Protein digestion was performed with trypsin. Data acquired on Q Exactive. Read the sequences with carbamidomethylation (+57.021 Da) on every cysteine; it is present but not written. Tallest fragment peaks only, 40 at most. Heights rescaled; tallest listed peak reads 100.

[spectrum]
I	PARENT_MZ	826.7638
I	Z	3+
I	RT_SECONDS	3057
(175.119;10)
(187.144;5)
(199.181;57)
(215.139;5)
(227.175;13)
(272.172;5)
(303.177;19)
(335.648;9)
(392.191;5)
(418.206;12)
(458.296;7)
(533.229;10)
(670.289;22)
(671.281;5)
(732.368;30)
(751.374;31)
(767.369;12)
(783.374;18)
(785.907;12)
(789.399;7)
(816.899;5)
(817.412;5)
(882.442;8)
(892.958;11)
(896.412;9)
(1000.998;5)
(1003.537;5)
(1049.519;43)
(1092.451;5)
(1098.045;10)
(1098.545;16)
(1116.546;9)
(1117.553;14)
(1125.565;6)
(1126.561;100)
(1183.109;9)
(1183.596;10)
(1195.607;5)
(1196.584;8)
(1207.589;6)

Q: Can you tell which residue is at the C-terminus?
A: R = arginine.

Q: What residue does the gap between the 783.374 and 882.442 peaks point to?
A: Gap: 99.068 | Match: valine (V) | Residue mass: 99.068

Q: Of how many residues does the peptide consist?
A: Peptide length = 24 residues.

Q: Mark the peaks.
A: 175.119 is y1, 199.181 is a2, 227.175 is b2, 303.177 is y3, 335.648 is y6++, 392.191 is y7++, 418.206 is y4, 533.229 is y5, 670.289 is y6, 732.368 is y21+++, 751.374 is y22+++, 783.374 is y7, 785.907 is y15++, 882.442 is y8, 892.958 is y17++, 1000.998 is y19++, 1049.519 is y20++, 1098.045 is y21++, 1098.545 is y10-H2O, 1116.546 is y10, 1117.553 is y22-H2O++, 1126.561 is y22++, 1183.109 is y23++

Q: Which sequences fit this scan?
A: IIGPPTDVDRGGAISFVLHDDAGR - 99%